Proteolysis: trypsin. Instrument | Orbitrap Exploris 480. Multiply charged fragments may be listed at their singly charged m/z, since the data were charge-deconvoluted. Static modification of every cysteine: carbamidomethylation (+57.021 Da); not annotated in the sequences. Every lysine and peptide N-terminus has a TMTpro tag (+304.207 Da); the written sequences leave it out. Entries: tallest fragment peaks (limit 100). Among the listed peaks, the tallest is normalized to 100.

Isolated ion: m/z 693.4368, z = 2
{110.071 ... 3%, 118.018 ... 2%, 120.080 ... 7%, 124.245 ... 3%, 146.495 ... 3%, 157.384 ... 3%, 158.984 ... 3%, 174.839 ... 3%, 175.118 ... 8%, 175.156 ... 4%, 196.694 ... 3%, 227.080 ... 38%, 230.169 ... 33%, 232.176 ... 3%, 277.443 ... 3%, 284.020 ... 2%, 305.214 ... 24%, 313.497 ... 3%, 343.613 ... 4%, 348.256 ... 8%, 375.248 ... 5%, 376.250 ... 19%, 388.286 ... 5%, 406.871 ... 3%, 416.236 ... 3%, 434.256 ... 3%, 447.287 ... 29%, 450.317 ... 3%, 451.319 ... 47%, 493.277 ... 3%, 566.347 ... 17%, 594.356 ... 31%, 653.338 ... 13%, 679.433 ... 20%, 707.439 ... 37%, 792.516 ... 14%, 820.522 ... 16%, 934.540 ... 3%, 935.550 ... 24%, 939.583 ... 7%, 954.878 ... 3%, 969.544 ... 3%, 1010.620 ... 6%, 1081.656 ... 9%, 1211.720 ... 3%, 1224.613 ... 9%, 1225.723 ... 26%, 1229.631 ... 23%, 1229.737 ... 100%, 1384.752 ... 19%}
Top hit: AAFLLDK (confidence 0.99)
PTMs: only the fixed ones
Elemental formula: C53[13C]14H110N10[15N]4O16
Intensity explained: 46%
Bonds covered: 6 of 6
Neutral mass: 1384.859 Da
Assignments: y1 (451.32) | b4 (707.44) | b3 (594.36) | b2 (447.29) | cleaved tag (305.21) | b6 (935.55) | y3 (679.43) | b1 (376.25) | y2 (566.35) | b5 (820.52) | y4 (792.52) | a1 (348.26) | immonium F (120.08) | y5 (939.58) | y6 (1010.62)